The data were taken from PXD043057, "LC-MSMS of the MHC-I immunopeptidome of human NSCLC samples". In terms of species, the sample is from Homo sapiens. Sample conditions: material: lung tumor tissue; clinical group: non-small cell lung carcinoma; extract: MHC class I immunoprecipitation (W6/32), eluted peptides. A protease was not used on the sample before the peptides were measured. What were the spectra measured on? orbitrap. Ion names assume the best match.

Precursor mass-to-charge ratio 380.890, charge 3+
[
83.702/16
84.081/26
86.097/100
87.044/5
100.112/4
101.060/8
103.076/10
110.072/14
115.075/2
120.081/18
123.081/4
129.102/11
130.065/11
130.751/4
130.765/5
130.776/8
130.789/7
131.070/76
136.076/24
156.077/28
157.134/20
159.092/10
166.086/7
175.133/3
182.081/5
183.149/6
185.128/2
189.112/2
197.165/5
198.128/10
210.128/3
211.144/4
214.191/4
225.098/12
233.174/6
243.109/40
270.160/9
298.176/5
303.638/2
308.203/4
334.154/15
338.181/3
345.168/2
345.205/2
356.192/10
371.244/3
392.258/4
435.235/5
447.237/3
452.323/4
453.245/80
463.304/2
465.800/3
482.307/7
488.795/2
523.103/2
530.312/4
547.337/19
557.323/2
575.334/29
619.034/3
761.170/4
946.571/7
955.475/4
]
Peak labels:
ion	m/z
y1 +H	156.077
y2 +S	243.109
y3 +L	356.192
y4 +P	453.245
b4	575.334
y2-H2O	225.098
y3-H2O	338.181
y4-H2O	435.235
b3-H2O	371.244
b4-H2O	557.323
a2	214.191
a4	547.337
int(IP-CO)	183.149
int(IP)	211.144
int(PLS)	298.176
int(FW)	334.154
int(IFW)	447.237
immonium K-NH3	84.081
immonium L/I	86.097
immonium H	110.072
immonium F	120.081
immonium W	159.092
Proposed sequence: KIFWIPLSH 99%
Monoisotopic mass: 1139.6492 Da
Matched intensity: 57%
Bonds covered: 5 of 8
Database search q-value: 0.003
Protein's organism: Homo sapiens
Neutral mass: 1139.648 Da
Order taken from the database: K1-W4